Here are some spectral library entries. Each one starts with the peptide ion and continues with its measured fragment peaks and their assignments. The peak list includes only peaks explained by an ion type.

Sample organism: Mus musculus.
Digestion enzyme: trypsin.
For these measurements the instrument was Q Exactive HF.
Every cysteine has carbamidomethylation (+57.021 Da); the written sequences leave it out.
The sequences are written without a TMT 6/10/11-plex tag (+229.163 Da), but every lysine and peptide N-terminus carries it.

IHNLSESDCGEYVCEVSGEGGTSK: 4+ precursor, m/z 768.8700
102.056(24) = immonium E
133.043(26) = immonium C(cam)
136.076(63) = immonium Y
145.061(9) = int. SG
187.071(18) = int. GE
230.170(89) = tag ion
262.085(12) = int. CE-CO
290.080(26) = int. CE
297.682(22) = b3 2+
302.187(8) = y4-H2O 2+
343.254(12) = b1
347.103(13) = int. CGE
354.224(12) = b4 2+
376.276(51) = y1
389.149(14) = int. VCE
397.740(11) = b5 2+
462.262(11) = b6 2+
463.308(55) = y2
480.314(30) = b2
563.291(29) = b8 2+
564.357(23) = y3
594.358(27) = b3
621.378(30) = y4
643.307(21) = b9 2+
660.387(12) = y5-H2O
671.816(24) = b10 2+
678.399(64) = y5
707.441(32) = b4
727.331(9) = b11-H2O 2+
736.339(100) = b11 2+
794.474(15) = b5
817.869(14) = b12 2+
864.463(23) = y7
923.516(24) = b6
933.487(13) = y8-H2O
951.496(27) = y8
1125.576(24) = b8
1471.677(15) = b11
Confidence in the match: probable, 90%

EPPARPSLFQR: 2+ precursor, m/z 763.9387
112.087(8) = immonium R-NH3
120.081(8) = immonium F
158.093(8) = y1-NH3
175.119(40) = y1
230.171(100) = tag ion
286.152(4) = y2-NH3
303.178(4) = y2
331.218(48) = a1
359.213(54) = b1
422.252(7) = int. PPAR
456.266(7) = b2
527.794(6) = y9-NH3 2+
536.308(5) = y9 2+
575.829(4) = y10-H2O 2+
576.321(17) = y10-NH3 2+
584.834(59) = y10 2+
747.416(27) = y6
755.424(20) = parent-NH3 2+
957.528(5) = y8-NH3
1054.583(11) = y9-NH3
1151.635(24) = y10-NH3
1168.662(5) = y10
Confidence in the match: secure, 99%

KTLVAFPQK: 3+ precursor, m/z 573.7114
101.072(2) = immonium Q
120.081(31) = immonium F
226.118(7) = int. PQ
230.170(100) = tag ion
292.684(2) = y3-NH3 2+
294.218(8) = b1 2+
301.197(11) = y3 2+
344.741(40) = b2 2+
376.276(55) = y1
401.284(77) = b3 2+
450.818(48) = b4 2+
486.337(41) = b5 2+
487.308(13) = y2-NH3
504.334(25) = y2
559.870(7) = b6 2+
587.429(12) = b1
601.388(77) = y3
688.477(8) = b2
748.457(13) = y4
773.565(5) = a3
801.561(18) = b3
819.492(7) = y5
872.631(5) = a4
900.631(17) = b4
918.563(4) = y6
971.668(16) = b5
Confidence in the match: secure, 99%